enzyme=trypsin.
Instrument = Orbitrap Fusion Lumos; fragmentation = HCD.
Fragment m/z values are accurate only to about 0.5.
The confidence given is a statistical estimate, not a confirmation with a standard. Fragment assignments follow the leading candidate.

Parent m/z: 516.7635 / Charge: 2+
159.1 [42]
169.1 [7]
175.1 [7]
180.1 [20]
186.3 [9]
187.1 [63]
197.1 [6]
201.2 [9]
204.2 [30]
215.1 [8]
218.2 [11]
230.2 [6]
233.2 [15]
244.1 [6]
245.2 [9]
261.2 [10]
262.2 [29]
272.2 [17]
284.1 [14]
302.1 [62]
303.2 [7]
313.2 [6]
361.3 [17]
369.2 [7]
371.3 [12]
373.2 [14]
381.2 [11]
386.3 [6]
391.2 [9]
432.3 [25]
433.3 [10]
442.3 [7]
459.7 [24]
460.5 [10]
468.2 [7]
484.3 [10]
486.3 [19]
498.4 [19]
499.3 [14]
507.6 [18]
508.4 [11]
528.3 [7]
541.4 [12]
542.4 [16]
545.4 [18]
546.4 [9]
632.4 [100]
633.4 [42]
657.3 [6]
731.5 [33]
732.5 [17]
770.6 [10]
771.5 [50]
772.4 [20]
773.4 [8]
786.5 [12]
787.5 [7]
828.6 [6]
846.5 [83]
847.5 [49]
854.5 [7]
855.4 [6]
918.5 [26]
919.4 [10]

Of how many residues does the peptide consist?
The peptide is 10 residues long.

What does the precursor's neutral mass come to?
With 1.00728 as the proton mass, (m/z − 1.00728) × 2 = 1031.512 Da.

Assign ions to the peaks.
- y2 +DK, 262.2
- y3 +V, 361.3
- y4 +A, 432.3
- y5 +L, 545.4
- y6 +S, 632.4
- y7 +V, 731.5
- y8 +D, 846.5
- b2 +GE, 187.1
- b3 +D, 302.1
- b8, 771.5
- y2-H2O, 244.1
- y2-NH3, 245.2
- y5-NH3, 528.3
- y8-H2O, 828.6
- b2-H2O, 169.1
- b3-H2O, 284.1
- a2, 159.1
- a4, 373.2
- y4 isotope, 433.3
- y5 isotope, 546.4
- y6 isotope, 633.4
- y7 isotope, 732.5
- b8 isotope, 772.4
- y8 isotope, 847.5

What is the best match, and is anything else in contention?
GEDVSLAVDK (confident, 99%)

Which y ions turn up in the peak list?
y2, y3, y4, y5, y6, y7 and y8.

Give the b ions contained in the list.
b2, b3 and b8.